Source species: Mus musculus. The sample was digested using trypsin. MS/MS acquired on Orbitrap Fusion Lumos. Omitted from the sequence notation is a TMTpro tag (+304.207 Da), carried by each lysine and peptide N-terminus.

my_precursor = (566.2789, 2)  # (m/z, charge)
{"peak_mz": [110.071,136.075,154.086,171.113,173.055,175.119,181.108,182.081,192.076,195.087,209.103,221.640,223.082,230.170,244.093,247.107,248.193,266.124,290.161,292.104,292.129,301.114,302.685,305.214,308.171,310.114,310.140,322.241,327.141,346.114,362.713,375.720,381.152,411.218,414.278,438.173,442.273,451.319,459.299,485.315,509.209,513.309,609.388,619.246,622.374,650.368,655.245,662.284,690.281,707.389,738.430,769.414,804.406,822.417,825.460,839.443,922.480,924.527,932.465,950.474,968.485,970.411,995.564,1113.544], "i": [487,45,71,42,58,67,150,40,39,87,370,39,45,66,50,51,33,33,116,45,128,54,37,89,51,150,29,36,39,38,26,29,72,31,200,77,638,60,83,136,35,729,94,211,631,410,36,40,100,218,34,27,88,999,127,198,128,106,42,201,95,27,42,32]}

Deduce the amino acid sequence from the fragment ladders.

The precursor sits at m/z 566.2789 with charge 2+, so the neutral mass is 1130.543 Da.

The y series is read from the C-terminus and starts from water plus a proton (19.018):
y1 182.081: +163.063 = Y
y2 310.140: +128.059 = Q
y? 619.246: +309.106 = an open gap
y? 690.281: +71.035 = A
Whole peptide (MH+) minus the last y ion: 441.27 = H with the terminal +304.21

Here is the b series, read from the N-terminus and starting from a proton (1.007):
b1 442.273: +441.266 = H with the terminal +304.21
b2 513.309: +71.036 = A
b3 650.368: +137.059 = H
b4 707.389: +57.021 = G
b5 822.417: +115.028 = D
b6 950.474: +128.057 = Q
Last b -> MH+ - H2O (whole peptide): 163.07 = Y

HAHGDQY matches; calculated mass 1130.543 Da.

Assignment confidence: 0.95
Matched peaks:
H immonium 110.071
Y immonium 136.075
int(GD) 173.055
int(AH-CO) 181.108
y1 182.081
int(HG) 195.087
int(AH) 209.103
int(DQ) 244.093
int(AHG) 266.124
y2-H2O 292.129
int(GDQ) 301.114
tag ion 305.214
int(HGD) 310.114
y2 310.140
int(AHGD) 381.152
a1 414.278
int(HGDQ) 438.173
b1 442.273
a2 485.315
b2 513.309
y5 619.246
a3 622.374
b3 650.368
y6 690.281
b4 707.389
b5-H2O 804.406
b5 822.417
a6 922.480
b6-H2O 932.465
b6 950.474